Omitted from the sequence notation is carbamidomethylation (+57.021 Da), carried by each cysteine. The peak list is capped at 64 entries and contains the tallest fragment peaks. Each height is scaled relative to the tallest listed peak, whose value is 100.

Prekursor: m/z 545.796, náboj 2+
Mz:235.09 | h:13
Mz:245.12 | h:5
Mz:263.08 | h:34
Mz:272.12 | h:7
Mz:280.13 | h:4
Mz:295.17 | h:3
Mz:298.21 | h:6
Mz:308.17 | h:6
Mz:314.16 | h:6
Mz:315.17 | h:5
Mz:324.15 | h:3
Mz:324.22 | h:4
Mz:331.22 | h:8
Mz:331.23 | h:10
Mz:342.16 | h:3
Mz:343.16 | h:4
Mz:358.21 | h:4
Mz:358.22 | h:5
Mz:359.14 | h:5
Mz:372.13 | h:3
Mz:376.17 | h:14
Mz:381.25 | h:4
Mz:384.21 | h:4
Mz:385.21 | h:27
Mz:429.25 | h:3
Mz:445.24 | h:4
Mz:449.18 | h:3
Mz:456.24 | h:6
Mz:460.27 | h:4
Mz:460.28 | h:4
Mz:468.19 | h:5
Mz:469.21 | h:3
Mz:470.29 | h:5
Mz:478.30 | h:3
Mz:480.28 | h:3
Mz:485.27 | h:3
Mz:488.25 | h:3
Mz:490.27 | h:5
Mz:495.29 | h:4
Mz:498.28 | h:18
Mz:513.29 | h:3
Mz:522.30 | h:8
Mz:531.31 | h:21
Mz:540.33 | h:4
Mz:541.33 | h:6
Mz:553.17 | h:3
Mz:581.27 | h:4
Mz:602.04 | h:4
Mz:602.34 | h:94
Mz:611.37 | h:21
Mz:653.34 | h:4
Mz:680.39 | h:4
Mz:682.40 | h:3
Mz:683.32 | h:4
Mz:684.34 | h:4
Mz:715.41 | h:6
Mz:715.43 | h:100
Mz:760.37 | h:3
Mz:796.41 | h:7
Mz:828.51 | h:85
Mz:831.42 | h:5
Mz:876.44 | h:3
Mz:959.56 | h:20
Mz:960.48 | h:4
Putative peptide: MMLLAAELAK
How sure: uncertain
Next best: MMILAAELAK - uncertain
These differ only by I and L, which have the same mass.
Measured neutral mass: 1089.577 Da
Assigned peaks (top candidate): a2 (235.09) | b2 (263.08) | int AAE (272.12) | y3 (331.23) | y7++ (358.22) | b3 (376.17) | int LAAE (385.21) | int MLLA (429.25) | y4 (460.28) | y9++ (480.28) | y5-H2O (513.29) | y5 (531.31) | y6 (602.34) | y7 (715.43) | b7 (760.37) | y8 (828.51) | y9 (959.56)

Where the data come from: Proteolysis: trypsin.